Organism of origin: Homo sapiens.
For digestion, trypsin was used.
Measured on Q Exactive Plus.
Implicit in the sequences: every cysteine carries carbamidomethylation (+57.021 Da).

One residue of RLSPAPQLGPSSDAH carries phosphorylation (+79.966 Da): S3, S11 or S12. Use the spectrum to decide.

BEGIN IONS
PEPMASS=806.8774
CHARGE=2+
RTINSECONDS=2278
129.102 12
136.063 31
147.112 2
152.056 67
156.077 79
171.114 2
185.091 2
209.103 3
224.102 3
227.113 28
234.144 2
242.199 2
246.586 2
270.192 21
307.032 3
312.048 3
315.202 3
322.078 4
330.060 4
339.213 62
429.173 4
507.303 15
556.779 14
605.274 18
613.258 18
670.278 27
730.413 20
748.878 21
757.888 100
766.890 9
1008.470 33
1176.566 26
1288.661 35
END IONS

The site turns out to be S3: RLS[+79.9663]PAPQLGPSSDAH. Ion evidence (y7 at 670.278, y10 at 1008.470 and y12 at 1176.566) fits S3, not S11. y7 at 670.278, y10 at 1008.470 and y12 at 1176.566 can be matched with the modification on S3, but not with it on S12.

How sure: 99%
Peak assignments: 156.077 y1; 227.113 y2; 429.173 y4; 613.258 y6; 670.278 y7; 1008.470 y10; 1176.566 y12; 270.192 b2; 605.274 b5; 209.103 y2-18; 339.213 b3-98; 507.303 b5-98; 1288.661 b13-98; 242.199 a2; 757.888 precursor-98^2+; 171.114 internal-LG; 185.091 internal-PS